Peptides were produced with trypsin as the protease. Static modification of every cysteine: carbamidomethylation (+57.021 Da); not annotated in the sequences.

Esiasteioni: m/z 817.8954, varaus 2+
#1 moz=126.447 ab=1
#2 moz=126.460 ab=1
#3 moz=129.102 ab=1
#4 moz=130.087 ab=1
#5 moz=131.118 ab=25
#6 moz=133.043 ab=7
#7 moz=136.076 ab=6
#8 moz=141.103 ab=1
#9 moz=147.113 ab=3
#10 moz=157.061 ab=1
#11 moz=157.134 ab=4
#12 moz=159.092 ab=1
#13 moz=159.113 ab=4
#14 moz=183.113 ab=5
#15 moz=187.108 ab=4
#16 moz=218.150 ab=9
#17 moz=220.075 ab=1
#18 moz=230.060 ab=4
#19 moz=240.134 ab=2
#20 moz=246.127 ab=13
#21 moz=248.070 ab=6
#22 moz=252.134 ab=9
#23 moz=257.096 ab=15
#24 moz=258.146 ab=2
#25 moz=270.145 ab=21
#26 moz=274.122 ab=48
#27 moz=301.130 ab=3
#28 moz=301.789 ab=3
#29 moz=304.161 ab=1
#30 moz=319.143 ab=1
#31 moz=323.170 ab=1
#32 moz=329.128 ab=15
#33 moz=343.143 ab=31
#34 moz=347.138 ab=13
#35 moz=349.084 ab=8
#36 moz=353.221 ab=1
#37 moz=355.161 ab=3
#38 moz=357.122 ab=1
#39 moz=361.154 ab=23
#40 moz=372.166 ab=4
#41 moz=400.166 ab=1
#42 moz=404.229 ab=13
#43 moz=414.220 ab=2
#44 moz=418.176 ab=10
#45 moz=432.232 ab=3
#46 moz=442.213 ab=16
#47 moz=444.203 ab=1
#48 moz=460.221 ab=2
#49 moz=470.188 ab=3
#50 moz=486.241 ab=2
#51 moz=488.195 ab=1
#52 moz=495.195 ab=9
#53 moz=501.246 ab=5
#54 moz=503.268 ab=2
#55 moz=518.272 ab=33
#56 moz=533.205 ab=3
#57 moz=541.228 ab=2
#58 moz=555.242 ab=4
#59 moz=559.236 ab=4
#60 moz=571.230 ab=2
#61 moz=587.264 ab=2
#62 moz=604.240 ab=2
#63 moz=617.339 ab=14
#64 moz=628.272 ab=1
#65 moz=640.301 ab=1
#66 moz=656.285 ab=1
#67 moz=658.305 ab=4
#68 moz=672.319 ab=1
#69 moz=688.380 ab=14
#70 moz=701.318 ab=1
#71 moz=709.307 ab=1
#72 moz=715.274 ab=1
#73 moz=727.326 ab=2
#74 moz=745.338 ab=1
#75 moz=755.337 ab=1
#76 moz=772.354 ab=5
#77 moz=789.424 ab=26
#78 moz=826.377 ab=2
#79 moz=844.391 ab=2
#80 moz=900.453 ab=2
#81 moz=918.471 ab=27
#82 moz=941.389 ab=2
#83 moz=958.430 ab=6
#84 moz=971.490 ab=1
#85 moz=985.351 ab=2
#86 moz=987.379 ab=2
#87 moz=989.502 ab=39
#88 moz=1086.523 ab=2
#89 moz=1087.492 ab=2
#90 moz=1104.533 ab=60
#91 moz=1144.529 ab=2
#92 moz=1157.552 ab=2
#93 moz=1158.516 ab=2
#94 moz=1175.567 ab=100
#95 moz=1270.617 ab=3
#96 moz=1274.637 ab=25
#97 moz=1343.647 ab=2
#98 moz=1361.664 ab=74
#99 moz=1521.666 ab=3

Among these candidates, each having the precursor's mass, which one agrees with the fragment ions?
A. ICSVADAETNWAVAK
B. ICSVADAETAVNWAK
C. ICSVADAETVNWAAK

B, which is ICSVADAETAVNWAK. The b and y ion matches total 13 for A, 16 for B and 13 for C.

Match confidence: firm
Interpreted peaks: 129.102 -> y1-18, 130.087 -> y1-17, 133.043 -> C(cam) immonium, 147.113 -> y1, 159.092 -> W immonium, 159.113 -> int. SV-28, 187.108 -> int. SV, 218.150 -> y2, 220.075 -> int. CS-28, 230.060 -> int. CS-18, 240.134 -> int. SVA-18, 246.127 -> a2, 248.070 -> int. CS, 258.146 -> int. SVA, 274.122 -> b2, 301.130 -> int. NW, 329.128 -> int. CSV-18, 343.143 -> b3-18, 347.138 -> int. CSV, 361.154 -> b3, 372.166 -> int. NWA, 404.229 -> y3, 418.176 -> int. CSVA, 442.213 -> b4-18, 460.221 -> b4, 501.246 -> y4-17, 518.272 -> y4, 617.339 -> y5, 628.272 -> b6-18, 688.380 -> y6, 789.424 -> y7, 900.453 -> y8-18, 918.471 -> y8, 971.490 -> y9-18, 989.502 -> y9, 1086.523 -> y10-18, 1104.533 -> y10, 1157.552 -> y11-18, 1175.567 -> y11, 1274.637 -> y12, 1343.647 -> y13-18, 1361.664 -> y13